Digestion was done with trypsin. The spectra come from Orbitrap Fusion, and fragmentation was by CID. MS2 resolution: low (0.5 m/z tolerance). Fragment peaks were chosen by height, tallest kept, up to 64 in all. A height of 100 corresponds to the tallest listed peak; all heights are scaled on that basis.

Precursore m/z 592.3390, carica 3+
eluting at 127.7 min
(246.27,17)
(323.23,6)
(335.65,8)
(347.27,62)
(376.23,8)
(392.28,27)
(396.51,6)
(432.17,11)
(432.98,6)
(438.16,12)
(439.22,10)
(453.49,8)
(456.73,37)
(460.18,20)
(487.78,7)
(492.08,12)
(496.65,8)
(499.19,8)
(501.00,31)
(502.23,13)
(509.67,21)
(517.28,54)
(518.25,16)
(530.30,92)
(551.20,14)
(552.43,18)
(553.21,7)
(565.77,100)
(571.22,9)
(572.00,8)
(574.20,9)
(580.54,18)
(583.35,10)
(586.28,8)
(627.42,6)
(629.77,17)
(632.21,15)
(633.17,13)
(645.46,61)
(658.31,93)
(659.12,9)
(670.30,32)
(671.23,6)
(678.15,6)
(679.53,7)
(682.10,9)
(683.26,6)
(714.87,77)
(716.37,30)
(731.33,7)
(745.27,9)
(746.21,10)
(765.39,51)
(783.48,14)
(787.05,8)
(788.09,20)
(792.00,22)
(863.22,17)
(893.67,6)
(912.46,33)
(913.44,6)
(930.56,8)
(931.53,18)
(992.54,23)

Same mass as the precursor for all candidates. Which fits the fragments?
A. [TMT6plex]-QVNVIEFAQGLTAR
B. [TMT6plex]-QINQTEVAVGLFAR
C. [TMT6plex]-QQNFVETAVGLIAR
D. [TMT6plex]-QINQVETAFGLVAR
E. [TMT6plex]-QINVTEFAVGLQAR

[TMT6plex]-QVNVIEFAQGLTAR, option A. Ion matches (b and y): 16 for A, 1 for B, 2 for C, 1 for D and 3 for E.

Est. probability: 99%
Fragment ions:
y2	246.27
y6^2	323.23
y3	347.27
y8^2	432.17
y4	460.18
y9-18^2	487.78
y9^2	496.65
y5-18	499.19
y5	517.28
y5 iso1	518.25
b7^2	530.30
b8^2	565.77
b3	571.22
y6-18	627.42
b9^2	629.77
y6	645.46
b10^2	658.31
b4	670.30
b4 iso1	671.23
b11^2	714.87
y7	716.37
b12^2	765.39
b5	783.48
b13-18^2	792.00
b6	912.46
b6 iso1	913.44
y9	992.54